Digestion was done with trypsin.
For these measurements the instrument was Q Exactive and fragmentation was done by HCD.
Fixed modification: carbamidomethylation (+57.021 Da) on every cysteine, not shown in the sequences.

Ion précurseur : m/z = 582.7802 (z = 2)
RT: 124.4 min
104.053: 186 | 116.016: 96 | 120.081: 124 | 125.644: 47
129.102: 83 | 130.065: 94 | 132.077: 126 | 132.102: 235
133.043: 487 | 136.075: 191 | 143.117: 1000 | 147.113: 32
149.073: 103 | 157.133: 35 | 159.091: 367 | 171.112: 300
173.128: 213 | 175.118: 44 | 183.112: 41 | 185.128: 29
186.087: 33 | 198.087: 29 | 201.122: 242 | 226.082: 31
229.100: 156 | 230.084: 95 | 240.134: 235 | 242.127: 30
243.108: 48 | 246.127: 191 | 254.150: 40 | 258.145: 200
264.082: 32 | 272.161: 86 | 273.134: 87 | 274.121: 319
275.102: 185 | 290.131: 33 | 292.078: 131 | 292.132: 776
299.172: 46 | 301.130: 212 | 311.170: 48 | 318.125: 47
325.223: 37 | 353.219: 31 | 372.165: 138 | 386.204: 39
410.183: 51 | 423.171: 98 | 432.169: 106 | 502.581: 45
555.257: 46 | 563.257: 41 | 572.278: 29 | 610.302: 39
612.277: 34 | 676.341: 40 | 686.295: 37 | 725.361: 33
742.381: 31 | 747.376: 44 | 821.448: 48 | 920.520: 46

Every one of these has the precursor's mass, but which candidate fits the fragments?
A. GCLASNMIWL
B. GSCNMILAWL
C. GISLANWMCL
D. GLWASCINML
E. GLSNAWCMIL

C: GISLANWMCL. The b and y ions that match come to 2 for A, 1 for B, 6 for C, 2 for D and 3 for E.

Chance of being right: 99%
Peak labels: 143.12 a2; 292.13 y2; 133.04 C(cam) immonium; 159.09 W immonium; 274.12 y2-H2O; 171.11 b2; 201.12 internal IS; 132.10 y1; 240.13 b3-H2O; 173.13 internal IS-CO; 301.13 internal NW; 258.15 b3; 104.05 M immonium; 372.17 internal ANW; 292.08 internal MC; 432.17 internal NWM; 423.17 y3; 273.13 internal NW-CO; 272.16 internal SLA; 318.13 internal WM; 299.17 internal LAN; 183.11 internal IS-H2O; 254.15 internal SLA-H2O; 386.20 internal SLAN; 157.13 internal LA-CO; 725.36 b7-NH3; 290.13 internal WM-CO; 186.09 internal AN; 264.08 internal MC-CO; 353.22 b4-H2O; 742.38 b7; 185.13 internal LA